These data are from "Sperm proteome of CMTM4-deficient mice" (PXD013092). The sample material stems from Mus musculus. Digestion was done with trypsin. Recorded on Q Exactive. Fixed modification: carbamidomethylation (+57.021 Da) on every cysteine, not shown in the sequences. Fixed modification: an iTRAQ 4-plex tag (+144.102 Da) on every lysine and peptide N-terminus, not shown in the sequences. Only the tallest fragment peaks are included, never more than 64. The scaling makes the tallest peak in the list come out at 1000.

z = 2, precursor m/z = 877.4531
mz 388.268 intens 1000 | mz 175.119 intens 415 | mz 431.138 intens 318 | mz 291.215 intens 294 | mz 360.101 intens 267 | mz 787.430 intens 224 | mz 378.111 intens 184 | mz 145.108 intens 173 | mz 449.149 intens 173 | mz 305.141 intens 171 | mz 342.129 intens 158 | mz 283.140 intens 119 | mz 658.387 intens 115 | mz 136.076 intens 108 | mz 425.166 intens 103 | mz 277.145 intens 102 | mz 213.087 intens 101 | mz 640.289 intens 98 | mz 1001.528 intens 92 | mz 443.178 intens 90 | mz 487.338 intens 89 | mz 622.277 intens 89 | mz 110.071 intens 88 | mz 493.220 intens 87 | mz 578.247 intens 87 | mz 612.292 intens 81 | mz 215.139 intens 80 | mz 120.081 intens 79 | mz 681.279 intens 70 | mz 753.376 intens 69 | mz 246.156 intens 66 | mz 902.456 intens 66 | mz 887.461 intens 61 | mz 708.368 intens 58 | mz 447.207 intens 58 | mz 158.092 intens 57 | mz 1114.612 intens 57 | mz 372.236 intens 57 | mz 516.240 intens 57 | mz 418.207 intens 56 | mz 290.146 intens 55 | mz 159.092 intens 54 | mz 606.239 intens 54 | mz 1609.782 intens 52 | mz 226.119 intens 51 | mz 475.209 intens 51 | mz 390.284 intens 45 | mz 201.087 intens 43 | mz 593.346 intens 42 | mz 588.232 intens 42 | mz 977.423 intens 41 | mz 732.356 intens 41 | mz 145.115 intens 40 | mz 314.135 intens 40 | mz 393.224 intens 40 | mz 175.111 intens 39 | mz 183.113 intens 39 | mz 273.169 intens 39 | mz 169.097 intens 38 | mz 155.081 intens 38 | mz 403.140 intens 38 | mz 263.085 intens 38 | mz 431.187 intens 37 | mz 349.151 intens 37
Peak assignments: 175.119 (y1), 290.146 (y2), 658.387 (y6), 787.430 (y7), 902.456 (y8), 1001.528 (y9), 1114.612 (y10), 305.141 (b1), 493.220 (b3), 640.289 (b4), 753.376 (b5), 158.092 (y1-NH3), 475.209 (b3-H2O), 622.277 (b4-H2O), 277.145 (a1), 612.292 (a4), 120.081 (Imm-F), 145.108 (cleaved tag)
Match: CTSFLVDELGVVDR, high
Mods: only the fixed ones; Calculated monoisotopic mass: 1752.8838 Da; Error: +4.5 ppm; Intensity explained: 31%; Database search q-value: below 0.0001; From protein: Mitofusin-2 (Mfn2, Q80U63); Taxon: Mus musculus; Observed mass: 1752.892 Da; Stretches of unproven order: T2-S3, L9-V12